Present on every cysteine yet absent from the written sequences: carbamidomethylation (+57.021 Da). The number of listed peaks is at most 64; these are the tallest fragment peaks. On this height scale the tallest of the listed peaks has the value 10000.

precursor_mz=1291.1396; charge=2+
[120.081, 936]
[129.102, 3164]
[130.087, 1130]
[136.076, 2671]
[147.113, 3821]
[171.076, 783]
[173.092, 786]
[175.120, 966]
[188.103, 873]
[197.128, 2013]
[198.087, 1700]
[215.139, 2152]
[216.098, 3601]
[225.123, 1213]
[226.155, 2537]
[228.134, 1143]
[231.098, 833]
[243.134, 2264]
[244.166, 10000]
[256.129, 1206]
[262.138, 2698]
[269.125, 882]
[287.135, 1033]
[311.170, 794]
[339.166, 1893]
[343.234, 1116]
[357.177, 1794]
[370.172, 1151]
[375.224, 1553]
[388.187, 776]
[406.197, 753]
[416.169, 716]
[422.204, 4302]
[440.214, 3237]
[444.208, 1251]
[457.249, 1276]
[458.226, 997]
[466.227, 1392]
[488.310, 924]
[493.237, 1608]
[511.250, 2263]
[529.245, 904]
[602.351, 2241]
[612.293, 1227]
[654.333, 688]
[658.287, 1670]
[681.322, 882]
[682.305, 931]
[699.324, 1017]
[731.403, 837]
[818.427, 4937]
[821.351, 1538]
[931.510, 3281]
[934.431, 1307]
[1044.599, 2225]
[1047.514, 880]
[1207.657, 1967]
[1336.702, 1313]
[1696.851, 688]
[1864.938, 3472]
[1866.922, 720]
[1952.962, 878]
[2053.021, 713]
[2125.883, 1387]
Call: EINTATSPASCLEYLLSENLLDK (confidence 99%)
Elemental formula: C111H181N27O41S
Monoisotopic mass: 2580.2629 Da
Bond coverage: 16 of 22
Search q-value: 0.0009
Precursor neutral mass: 2580.265 Da
Annotation: 147.113 is y1; 262.138 is y2; 375.224 is y3; 488.310 is y4; 602.351 is y5; 818.427 is y7; 931.510 is y8; 1044.599 is y9; 1207.657 is y10; 1336.702 is y11; 1696.851 is y14; 1864.938 is y16; 2053.021 is y18; 243.134 is b2; 357.177 is b3; 458.226 is b4; 129.102 is y1-H2O; 130.087 is y1-NH3; 225.123 is b2-H2O; 339.166 is b3-H2O; 440.214 is b4-H2O; 511.250 is b5-H2O; 215.139 is a2; 173.092 is TA internal; 188.103 is NT-CO internal; 198.087 is NT-H2O internal; 216.098 is NT internal; 228.134 is IN internal; 256.129 is SPA internal; 269.125 is NTA-H2O internal; 287.135 is NTA internal; 388.187 is LEY-H2O internal; 406.197 is LEY internal; 444.208 is LSEN internal; 529.245 is PASCL internal; 658.287 is PASCLE internal; 136.076 is imm Y

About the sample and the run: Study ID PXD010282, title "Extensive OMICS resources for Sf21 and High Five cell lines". The study's record names Spodoptera frugiperda and Trichoplusia ni. The sample: strain: Sf21; material: cells; extract: tryptic peptides, high pH reversed-phase prefractionated; method: MaxQuant Andromeda peak list, HCD FTMS. Enzyme used for proteolysis: trypsin. Charge deconvolution was applied to those fragments whose charge was readable.